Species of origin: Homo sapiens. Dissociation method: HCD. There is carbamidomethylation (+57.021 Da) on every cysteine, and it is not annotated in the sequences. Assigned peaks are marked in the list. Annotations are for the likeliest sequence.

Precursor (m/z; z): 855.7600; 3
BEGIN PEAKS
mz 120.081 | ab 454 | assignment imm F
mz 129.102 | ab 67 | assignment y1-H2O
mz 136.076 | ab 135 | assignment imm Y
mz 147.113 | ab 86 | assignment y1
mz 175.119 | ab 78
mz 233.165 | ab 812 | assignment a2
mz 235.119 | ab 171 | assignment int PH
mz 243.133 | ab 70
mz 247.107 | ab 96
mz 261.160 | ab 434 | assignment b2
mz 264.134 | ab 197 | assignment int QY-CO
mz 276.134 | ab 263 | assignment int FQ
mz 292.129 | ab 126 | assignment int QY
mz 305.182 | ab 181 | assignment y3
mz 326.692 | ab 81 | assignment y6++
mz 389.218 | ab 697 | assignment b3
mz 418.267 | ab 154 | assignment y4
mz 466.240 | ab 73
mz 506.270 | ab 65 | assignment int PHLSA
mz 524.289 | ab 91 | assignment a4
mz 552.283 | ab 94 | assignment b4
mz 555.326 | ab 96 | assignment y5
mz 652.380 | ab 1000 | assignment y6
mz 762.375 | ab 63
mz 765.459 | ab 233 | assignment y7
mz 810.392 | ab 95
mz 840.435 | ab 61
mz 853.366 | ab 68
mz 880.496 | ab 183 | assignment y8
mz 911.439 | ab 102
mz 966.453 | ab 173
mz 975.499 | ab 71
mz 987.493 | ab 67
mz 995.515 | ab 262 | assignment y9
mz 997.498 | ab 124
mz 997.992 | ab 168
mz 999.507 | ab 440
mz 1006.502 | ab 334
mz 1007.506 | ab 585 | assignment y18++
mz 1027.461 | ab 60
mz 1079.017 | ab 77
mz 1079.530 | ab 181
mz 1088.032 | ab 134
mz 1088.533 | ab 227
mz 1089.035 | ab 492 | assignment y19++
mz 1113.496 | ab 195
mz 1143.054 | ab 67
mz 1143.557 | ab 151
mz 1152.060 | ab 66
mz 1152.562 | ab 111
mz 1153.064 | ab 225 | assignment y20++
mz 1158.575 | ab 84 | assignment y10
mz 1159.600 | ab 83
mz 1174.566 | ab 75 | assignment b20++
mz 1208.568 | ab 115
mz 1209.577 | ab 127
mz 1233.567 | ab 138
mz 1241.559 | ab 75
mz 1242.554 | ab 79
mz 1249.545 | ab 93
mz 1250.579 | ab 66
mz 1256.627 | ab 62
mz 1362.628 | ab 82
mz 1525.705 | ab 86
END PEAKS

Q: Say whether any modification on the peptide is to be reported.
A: Yes, this peptide has oxidation on M11.

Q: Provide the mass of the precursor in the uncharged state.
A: Neutral mass: 2564.258 Da; formula: (m/z − 1.00728) × 3.

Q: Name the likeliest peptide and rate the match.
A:
  LFQYPVRPASM(ox)TYDDIPHLSAK, probable, 90%

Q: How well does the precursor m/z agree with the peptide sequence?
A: The deviation from the calculated m/z of 855.7651 is -5.9 ppm.

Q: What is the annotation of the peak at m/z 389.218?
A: The signal at m/z 389.218 is annotated b3: the first 3 residues (LFQ), charge 1+.